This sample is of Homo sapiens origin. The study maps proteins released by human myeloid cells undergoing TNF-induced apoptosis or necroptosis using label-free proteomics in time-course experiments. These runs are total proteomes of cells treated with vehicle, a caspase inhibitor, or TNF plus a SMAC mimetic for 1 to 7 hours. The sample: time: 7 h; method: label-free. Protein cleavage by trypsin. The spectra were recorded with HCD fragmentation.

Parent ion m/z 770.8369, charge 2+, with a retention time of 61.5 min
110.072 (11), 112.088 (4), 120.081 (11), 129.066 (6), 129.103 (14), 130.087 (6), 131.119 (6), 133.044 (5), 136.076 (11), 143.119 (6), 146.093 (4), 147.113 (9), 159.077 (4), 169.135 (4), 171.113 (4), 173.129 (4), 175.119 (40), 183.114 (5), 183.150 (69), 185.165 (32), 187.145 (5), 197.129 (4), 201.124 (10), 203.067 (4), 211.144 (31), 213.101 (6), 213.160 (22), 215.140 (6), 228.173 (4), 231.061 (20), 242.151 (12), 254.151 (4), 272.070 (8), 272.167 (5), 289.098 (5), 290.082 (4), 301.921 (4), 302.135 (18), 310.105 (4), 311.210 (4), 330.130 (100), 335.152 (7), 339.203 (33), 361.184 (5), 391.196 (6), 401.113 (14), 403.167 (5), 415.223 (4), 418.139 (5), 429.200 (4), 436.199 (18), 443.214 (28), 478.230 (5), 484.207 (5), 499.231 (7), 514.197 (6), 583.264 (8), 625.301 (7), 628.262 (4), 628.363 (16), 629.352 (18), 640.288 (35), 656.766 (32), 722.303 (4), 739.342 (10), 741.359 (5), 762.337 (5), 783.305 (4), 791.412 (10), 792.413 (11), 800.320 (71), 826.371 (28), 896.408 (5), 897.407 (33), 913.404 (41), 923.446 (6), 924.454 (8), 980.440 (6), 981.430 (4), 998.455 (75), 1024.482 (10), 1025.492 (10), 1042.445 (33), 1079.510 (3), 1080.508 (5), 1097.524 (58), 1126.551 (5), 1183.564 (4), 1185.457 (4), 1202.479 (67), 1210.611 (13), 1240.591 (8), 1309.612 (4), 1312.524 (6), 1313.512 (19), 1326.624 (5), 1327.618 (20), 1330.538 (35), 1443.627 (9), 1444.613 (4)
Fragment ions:
175.119,y1
335.152,y2
436.199,y3
583.264,y4
640.288,y5
800.320,y6
913.404,y7
1042.445,y8
1202.479,y9
1330.538,y10
1443.627,y11
211.144,b2
339.203,b3
499.231,b4
741.359,b6
1185.457,y9-NH3
1312.524,y10-H2O
1313.512,y10-NH3
656.766,y10-H2O++
183.150,a2
311.210,a3
242.151,internal-LQ
272.070,internal-C(cam)E-H2O
289.098,internal-QC(cam)
290.082,internal-C(cam)E
403.167,internal-C(cam)EI
418.139,internal-QC(cam)E
112.088,immonium R-NH3
120.081,immonium F
133.044,immonium C(cam)
Shortlist: {"PLQC(cam)EIC(cam)GFTC(cam)R": "99%"}
Molecular formula: C63H101N19O20S3
Calculated mass: 1539.6632 Da
Error: -2.6 ppm
Matched intensity: 44%
Cleavages seen: 11 of 11
Precursor neutral mass: 1539.659 Da
Order not fixed by the main ion series: none